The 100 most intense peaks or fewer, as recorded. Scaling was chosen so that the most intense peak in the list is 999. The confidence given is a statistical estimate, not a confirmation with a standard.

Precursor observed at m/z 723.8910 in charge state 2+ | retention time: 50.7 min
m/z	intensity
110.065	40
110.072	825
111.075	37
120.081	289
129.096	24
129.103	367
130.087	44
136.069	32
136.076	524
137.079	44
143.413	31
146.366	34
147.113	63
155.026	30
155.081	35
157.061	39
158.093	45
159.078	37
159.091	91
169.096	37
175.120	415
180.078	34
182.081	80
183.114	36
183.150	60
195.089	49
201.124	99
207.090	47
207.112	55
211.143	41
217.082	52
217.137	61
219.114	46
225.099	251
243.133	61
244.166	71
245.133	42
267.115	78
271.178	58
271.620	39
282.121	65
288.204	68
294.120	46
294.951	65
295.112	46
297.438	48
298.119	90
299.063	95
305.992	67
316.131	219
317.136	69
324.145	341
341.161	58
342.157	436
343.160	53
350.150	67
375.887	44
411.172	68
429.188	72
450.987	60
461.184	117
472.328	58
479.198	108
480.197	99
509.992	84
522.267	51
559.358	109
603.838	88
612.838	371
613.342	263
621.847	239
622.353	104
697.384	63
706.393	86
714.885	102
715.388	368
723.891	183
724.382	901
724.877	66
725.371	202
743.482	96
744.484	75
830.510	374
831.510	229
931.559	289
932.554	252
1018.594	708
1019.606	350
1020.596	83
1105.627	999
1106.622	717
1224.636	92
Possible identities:
1. FGHSSTSALSAILR [almost certain]
Modified residues: none
Elemental formula: C63H103N19O20
Monoisotopic mass: 1445.7627 Da
Matched intensity: 61%
Cleavages seen: 10 of 13
Protein: E3 ubiquitin-protein ligase HUWE1 (HUWE1, Q7Z6Z7)
Organism: Homo sapiens
Precursor neutral mass: 1445.767 Da
Residues the ladder does not order: F1-G2, A8-L9, A11-I12
Fragment ions: y11 at 1105.627 | imm(H) at 110.072 | y11 13C at 1106.622 | y10 at 1018.594 | b3 at 342.157 | y1 at 175.120 | y8 at 830.510 | y12-H2O²⁺ at 612.838 | prec-NH3²⁺ at 715.388 | b3-H2O at 324.145 | imm(F) at 120.081 | y9 at 931.559 | y12-H2O²⁺ 13C at 613.342 | y9 13C at 932.554 | int. HS at 225.099 | y12²⁺ at 621.847 | y8 13C at 831.510 | prec²⁺ at 723.891 | y5 at 559.358 | y12²⁺ 13C at 622.353 | prec-H2O²⁺ at 714.885 | int. LS at 201.124 | y7 at 743.482 | y7 13C at 744.484 | b4 at 429.188 | y2 at 288.204 | int. GHS at 282.121 | y2-NH3 at 271.178 | y4 at 472.328 | b3 13C at 343.160 | int. GH at 195.089 | int. HS-H2O at 207.090 | y1-NH3 at 158.093 | int. SA at 159.078 | imm(H) 13C at 111.075 | int. LS-H2O at 183.114

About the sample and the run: Species of origin: Homo sapiens. Fragmentation = HCD.